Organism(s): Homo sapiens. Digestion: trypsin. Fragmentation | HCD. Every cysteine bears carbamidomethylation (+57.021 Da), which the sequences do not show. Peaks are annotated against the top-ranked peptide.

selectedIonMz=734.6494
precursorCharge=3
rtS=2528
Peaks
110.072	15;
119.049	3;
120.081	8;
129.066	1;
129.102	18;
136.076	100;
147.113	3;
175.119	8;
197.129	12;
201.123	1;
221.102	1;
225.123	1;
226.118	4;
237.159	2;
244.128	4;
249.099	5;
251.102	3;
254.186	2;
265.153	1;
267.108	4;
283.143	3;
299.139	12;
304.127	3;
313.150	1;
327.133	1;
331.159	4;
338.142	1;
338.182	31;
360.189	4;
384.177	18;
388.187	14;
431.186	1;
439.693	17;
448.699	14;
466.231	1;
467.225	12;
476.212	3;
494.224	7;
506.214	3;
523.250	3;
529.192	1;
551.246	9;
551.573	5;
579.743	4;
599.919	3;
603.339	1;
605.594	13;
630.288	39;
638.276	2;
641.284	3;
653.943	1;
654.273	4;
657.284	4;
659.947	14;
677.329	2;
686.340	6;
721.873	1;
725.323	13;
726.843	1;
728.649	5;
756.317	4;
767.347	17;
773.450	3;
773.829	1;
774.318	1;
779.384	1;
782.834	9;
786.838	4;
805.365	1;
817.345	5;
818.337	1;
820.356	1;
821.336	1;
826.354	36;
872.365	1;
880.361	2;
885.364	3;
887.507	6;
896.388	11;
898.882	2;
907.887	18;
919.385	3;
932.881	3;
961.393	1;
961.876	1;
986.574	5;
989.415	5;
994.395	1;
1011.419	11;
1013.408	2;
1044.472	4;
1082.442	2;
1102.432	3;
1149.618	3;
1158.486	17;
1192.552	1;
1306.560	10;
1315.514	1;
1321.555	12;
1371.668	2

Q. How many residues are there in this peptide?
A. Number of residues: 16.

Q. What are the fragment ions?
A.
136.08,imm. Y
630.29,y4
826.35,y12²⁺
338.18,y2
907.89,y13²⁺
384.18,y5²⁺
1158.49,y8
439.69,y6-H2O²⁺
767.35,y5
110.07,imm. H
388.19,b3
659.95,y14³⁺
448.70,y6²⁺
725.32,y10²⁺
605.59,y13³⁺
197.13,a2
1321.56,y9
467.23,y3
299.14,int(YY-CO)
1011.42,y7
896.39,y6
1306.56,b10
551.25,b4
782.83,y11²⁺
120.08,imm. F
175.12,y1
494.22,int(YSDK)
989.42,y14²⁺
728.65,precursor-H2O³⁺
249.10,int(EH-H2O)
817.35,y12-H2O²⁺
244.13,int(DK)
579.74,y8²⁺
331.16,int(SDK)
360.19,a3
267.11,int(EH)
786.84,b12²⁺
1044.47,b8
932.88,b14²⁺
506.21,y7²⁺
251.10,int(YS)
898.88,y13-H2O²⁺
638.28,b5
774.32,y11-NH3²⁺
529.19,int(YYSD)
313.15,int(SDK-H2O)
225.12,b2
994.40,y7-NH3
327.13,int(YY)
773.83,y11-H2O²⁺

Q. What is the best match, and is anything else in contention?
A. [Gln->pyro-Glu]-QIYYSDKYFDEHYEYR, probability 0.99